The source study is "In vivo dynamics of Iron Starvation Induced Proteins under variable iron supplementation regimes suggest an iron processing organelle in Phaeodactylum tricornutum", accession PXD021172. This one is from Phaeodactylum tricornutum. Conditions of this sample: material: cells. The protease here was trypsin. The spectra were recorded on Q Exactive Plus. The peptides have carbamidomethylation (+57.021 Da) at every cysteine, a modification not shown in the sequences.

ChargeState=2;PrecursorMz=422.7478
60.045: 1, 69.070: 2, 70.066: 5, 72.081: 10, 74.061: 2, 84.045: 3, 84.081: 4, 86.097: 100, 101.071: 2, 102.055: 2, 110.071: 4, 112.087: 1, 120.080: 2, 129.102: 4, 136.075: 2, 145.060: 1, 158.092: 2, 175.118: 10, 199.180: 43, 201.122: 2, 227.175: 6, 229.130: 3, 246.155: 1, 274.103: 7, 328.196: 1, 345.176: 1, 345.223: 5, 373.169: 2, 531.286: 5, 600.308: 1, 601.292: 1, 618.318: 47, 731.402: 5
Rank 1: IISGEVAR - secure, 99%
Modified residues: none; Theoretical neutral mass: 843.4814 Da; Error: -0.4 ppm; Share of listed intensity explained: 90%; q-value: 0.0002; Observed mass: 843.481 Da
Interpreted peaks:
175.118 → y_1
246.155 → y_2
345.223 → y_3
531.286 → y_5
618.318 → y_6
731.402 → y_7
227.175 → b_2
158.092 → y_1-NH3
229.130 → y_2-NH3
328.196 → y_3-NH3
600.308 → y_6-H2O
601.292 → y_6-NH3
199.180 → a_2
145.060 → int SG
201.122 → int IS
274.103 → int SGE
373.169 → int SGEV
60.045 → immonium S
72.081 → immonium V
84.045 → immonium E-H2O
86.097 → immonium L/I
102.055 → immonium E
112.087 → immonium R-NH3